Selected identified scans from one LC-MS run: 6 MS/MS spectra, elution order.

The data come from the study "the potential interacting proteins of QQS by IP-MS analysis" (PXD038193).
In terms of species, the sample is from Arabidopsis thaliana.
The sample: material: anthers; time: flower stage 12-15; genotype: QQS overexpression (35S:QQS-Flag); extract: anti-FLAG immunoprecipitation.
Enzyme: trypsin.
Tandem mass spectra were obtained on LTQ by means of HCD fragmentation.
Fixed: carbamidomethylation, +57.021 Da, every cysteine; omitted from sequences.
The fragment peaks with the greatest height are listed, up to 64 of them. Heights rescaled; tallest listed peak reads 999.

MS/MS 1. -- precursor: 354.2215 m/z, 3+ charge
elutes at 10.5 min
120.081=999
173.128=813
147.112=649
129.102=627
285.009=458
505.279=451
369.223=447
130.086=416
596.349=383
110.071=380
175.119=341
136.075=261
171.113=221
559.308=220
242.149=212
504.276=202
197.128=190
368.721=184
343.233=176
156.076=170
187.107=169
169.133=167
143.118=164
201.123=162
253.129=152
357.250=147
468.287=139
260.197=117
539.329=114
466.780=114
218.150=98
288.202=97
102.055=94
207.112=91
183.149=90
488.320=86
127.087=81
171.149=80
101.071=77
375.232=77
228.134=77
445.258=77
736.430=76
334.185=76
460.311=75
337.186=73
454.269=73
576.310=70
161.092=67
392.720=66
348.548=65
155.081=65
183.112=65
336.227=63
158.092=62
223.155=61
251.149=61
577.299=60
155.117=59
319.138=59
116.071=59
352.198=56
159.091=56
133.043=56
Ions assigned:
147.112	y1
260.197	y2
357.250	y3
736.430	y6
368.721	y6²⁺
466.780	y8²⁺
129.102	y1-H2O
130.086	y1-NH3
445.258	b4-NH3
392.720	b7-NH3²⁺
348.548	precursor-NH3³⁺
334.185	internal-PVH
576.310	internal-PVHIE
102.055	immonium E
110.071	immonium H
Proposed peptide: KPVHIEPIK - secure, 99%

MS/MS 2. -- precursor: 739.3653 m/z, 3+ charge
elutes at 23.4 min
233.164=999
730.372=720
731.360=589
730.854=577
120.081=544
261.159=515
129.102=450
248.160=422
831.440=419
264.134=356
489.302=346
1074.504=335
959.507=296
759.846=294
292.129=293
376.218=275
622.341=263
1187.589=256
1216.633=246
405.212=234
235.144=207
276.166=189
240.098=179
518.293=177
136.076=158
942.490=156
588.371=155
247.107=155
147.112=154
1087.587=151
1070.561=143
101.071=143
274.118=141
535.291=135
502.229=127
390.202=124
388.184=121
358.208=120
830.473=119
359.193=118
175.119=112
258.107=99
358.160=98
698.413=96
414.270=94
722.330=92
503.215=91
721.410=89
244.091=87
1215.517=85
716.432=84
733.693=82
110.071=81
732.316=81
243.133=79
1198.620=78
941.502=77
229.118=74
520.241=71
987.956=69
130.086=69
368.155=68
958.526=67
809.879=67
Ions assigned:
175.119	y1
622.341	y5
721.410	y6
759.846	y13²⁺
987.956	y17²⁺
698.413	b6
733.693	precursor-NH3³⁺
110.071	immonium H
Proposed peptide: KLEDIVPSSHNCDVPHVNR - probable, 90%
Probably co-isolated: FLEQQNQVLQTK, 2+, precursor 738.40. Ions: y1 147.112, y2 248.160, b2 261.159, y3 376.218, b3 390.202, y4 489.302, y5 588.371, y6 716.432, y7 830.473, y8 958.526

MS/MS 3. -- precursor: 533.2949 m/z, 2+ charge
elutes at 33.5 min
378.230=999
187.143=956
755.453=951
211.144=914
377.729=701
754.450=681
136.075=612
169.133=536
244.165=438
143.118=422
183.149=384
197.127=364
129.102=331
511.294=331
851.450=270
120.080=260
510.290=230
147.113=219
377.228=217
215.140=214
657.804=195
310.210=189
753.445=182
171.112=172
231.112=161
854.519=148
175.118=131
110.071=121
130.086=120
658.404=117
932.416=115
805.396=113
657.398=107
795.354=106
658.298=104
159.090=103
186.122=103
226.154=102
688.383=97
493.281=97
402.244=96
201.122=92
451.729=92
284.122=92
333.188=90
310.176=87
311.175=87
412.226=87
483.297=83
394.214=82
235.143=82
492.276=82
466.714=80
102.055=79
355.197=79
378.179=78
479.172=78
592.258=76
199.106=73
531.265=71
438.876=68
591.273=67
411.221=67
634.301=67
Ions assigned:
147.113	y1
688.383	y6
851.450	y7
215.140	b2
129.102	y1-H2O
130.086	y1-NH3
197.127	b2-H2O
187.143	a2
102.055	immonium E
136.075	immonium Y
Proposed peptide: TLYADEILK - probable, 90%

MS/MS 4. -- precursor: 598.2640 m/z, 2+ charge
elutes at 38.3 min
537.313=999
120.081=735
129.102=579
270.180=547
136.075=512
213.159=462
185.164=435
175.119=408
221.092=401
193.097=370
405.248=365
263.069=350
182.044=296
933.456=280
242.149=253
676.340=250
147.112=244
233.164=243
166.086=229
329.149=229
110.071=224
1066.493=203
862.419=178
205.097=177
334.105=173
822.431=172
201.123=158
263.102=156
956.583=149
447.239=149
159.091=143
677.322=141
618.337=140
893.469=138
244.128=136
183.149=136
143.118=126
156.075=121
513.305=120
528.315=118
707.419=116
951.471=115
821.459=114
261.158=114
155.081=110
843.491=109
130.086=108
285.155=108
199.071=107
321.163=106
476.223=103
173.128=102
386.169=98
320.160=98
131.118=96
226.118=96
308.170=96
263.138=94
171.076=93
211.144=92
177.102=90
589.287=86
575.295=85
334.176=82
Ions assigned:
175.119	y1
476.223	y3
575.295	y4
676.340	y5
862.419	y6
933.456	y7
263.069	b2
334.105	b3
199.071	b2-CH4SO
159.091	immonium W
Proposed peptide: DM[Oxidation]AWTVWDR - probable, 90%

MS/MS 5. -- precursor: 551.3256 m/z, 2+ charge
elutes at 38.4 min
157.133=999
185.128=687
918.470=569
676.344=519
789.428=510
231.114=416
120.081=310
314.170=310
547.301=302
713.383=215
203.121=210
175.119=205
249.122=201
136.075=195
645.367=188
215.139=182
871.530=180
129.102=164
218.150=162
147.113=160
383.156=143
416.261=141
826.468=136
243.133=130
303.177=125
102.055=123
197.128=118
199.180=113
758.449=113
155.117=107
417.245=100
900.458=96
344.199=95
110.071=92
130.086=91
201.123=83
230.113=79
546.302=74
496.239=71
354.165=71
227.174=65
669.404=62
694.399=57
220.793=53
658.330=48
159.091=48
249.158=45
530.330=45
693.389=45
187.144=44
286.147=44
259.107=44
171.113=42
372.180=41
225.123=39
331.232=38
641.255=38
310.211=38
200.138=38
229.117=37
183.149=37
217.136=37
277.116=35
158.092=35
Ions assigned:
175.119	y1
546.302	y5
645.367	y6
758.449	y7
871.530	y8
231.114	b2
344.199	b3
158.092	y1-NH3
203.121	a2
Proposed peptide: VMLIVNVASR - secure, 99%

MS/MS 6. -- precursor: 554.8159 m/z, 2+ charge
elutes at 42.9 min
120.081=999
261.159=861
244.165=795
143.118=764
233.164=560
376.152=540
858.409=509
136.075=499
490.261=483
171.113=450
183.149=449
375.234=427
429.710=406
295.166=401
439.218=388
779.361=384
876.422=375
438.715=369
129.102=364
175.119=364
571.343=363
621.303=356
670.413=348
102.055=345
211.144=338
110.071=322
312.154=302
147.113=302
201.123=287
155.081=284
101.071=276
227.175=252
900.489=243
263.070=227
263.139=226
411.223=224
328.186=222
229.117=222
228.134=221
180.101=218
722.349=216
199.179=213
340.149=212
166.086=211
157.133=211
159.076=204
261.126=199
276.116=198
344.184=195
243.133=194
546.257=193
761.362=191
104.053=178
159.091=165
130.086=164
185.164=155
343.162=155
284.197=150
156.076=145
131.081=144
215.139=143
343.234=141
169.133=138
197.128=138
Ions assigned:
147.113	y1
244.165	y2
343.234	y3
571.343	y5
670.413	y6
340.149	b3
439.218	b4
129.102	y1-H2O
130.086	y1-NH3
312.154	a3
411.223	a4
101.071	immonium Q
102.055	immonium E
Proposed peptide: [Gln->pyro-Glu]-QDIVVVEVPK - probable, 90%